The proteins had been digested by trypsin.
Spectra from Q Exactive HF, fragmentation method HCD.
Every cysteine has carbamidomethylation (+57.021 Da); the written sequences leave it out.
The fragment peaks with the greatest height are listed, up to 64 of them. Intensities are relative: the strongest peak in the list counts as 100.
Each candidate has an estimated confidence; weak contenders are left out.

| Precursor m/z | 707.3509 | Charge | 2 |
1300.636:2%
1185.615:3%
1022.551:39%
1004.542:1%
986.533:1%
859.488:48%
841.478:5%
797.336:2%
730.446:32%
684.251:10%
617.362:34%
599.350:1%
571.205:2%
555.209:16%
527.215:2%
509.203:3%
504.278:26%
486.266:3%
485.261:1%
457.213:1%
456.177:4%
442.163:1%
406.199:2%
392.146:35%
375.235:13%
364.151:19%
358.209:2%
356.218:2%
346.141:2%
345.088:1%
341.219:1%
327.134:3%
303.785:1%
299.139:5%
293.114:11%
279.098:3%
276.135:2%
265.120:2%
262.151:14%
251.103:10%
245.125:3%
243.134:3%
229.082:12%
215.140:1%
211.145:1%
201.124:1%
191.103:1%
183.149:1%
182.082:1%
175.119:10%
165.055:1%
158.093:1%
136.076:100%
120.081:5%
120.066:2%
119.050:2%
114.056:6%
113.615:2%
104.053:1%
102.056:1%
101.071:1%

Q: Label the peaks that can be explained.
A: 175.12 (y(1)) | 262.15 (y(2)) | 375.24 (y(3)) | 504.28 (y(4)) | 617.36 (y(5)) | 730.45 (y(6)) | 859.49 (y(7)) | 1022.55 (y(8)) | 1185.62 (y(9)) | 1300.64 (y(10)) | 114.06 (b(1)) | 229.08 (b(2)) | 392.15 (b(3)) | 555.21 (b(4)) | 684.25 (b(5)) | 797.34 (b(6)) | 158.09 (y(1)-NH3) | 245.13 (y(2)-NH3) | 358.21 (y(3)-NH3) | 486.27 (y(4)-H2O) | 599.35 (y(5)-H2O) | 841.48 (y(7)-H2O) | 1004.54 (y(8)-H2O) | 364.15 (a(3)) | 527.22 (a(4)) | 201.12 (internal IS) | 215.14 (internal EI-CO) | 243.13 (internal EI) | 251.10 (internal DY-CO) | 265.12 (internal YE-CO) | 279.10 (internal DY) | 293.11 (internal YE) | 299.14 (internal YY-CO) | 327.13 (internal YY) | 356.22 (internal EIL) | 406.20 (internal YEI) | 442.16 (internal DYY) | 456.18 (internal YYE) | 485.26 (internal EILE) | 571.21 (internal DYYE) | 102.06 (imm. E) | 136.08 (imm. Y)

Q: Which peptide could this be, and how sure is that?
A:
1) [+42.0106]-ADYYEILEISR (0.99)

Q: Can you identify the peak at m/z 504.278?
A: What appears at m/z 504.278 is y(4), namely the last 4 residues (EISR), charge 1+.

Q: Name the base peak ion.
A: mz=136.076; ion=imm. Y; description=the immonium ion of tyrosine

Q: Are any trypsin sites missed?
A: Count: 0.

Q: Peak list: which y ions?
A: y1, y2, y3, y4, y5, y6, y7, y8, y9 and y10.